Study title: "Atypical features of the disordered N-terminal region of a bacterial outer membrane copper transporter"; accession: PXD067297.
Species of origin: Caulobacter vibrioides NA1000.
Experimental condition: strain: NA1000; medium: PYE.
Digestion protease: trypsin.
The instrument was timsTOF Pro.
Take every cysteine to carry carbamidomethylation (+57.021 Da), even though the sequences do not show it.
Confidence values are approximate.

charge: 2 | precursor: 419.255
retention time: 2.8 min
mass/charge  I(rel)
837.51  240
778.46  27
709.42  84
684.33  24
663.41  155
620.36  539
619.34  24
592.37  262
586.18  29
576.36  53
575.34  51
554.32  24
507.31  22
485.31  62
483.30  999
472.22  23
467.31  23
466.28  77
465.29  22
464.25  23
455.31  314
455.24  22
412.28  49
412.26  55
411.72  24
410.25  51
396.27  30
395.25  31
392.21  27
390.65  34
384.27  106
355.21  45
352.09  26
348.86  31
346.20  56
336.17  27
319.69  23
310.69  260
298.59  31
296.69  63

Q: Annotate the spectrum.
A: 355.21 [y3], 412.26 [b4], 483.30 [b5], 620.36 [b6], 310.69 [b6^2], 346.20 [b7^2], 465.29 [b5-H2O], 466.28 [b5-NH3], 384.27 [a4], 455.31 [a5], 592.37 [a6], 410.25 [precursor-H2O^2], 837.51 [precursor]

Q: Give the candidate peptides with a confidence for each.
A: RGVVAHAK (fairly high)

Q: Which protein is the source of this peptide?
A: Large ribosomal subunit protein bL20 (rplT, B8H308), residues 6 to 13.

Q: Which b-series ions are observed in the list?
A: b4, b5, b6 and b7.